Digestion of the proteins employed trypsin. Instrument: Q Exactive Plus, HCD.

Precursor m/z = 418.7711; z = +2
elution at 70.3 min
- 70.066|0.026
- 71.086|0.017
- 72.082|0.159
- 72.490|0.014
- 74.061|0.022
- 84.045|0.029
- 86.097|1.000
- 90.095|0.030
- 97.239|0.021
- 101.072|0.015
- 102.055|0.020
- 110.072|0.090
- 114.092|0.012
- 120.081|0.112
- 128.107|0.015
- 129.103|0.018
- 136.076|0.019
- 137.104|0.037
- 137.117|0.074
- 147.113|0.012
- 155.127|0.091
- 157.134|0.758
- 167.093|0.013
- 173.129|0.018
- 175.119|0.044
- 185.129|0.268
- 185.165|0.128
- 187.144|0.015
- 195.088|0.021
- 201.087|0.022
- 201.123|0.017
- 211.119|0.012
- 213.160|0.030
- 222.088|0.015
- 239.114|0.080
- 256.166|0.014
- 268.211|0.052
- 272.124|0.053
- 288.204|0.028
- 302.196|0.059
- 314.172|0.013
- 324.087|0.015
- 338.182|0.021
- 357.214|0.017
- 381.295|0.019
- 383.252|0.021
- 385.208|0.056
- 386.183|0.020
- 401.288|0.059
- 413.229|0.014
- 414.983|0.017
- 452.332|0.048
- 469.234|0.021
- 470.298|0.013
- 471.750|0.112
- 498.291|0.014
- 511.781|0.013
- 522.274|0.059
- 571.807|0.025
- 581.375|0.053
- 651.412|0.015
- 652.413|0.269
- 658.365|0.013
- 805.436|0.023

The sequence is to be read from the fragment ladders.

A precursor at m/z 418.7711 with charge 2+ means a neutral mass of 835.528 Da.

Reading from the C-terminal end, the y series starts at water plus a proton (19.018):
y1 155.127: +136.109 = K(+8.01)
y2 268.211: +113.084 = L/I
y3 381.295: +113.084 = L/I
y4 452.332: +71.037 = A
y5 581.375: +129.043 = E
y6 652.413: +71.038 = A
What is left from the last y ion to MH+: 184.12 = a gap, perhaps A + L/I

b-ion series, N-terminus onward, starting at 1.007 (a proton):
b2 185.129: +184.122 = a gap, perhaps A + L/I
b3 256.166: +71.037 = A
b4 385.208: +129.042 = E

What the steps support is [184.122]AEALLK[Label:13C(6)15N(2)]; they leave the rest open. Mass does not tell L from I, so L stands for either.

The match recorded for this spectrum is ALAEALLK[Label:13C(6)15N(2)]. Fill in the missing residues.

184.122 Da is AL, whose residues add up to 184.121.
Total: 835.526 Da calculated, 835.528 Da from the precursor.

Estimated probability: 99%
Ion assignments: 155.127 -> y1; 268.211 -> y2; 381.295 -> y3; 452.332 -> y4; 581.375 -> y5; 652.413 -> y6; 383.252 -> y7^2; 185.129 -> b2; 256.166 -> b3; 385.208 -> b4; 137.117 -> y1-18; 157.134 -> a2; 357.214 -> a4; 201.087 -> AE internal; 272.124 -> AEA internal; 314.172 -> LAE internal; 84.045 -> immonium E-18; 86.097 -> immonium L/I; 102.055 -> immonium E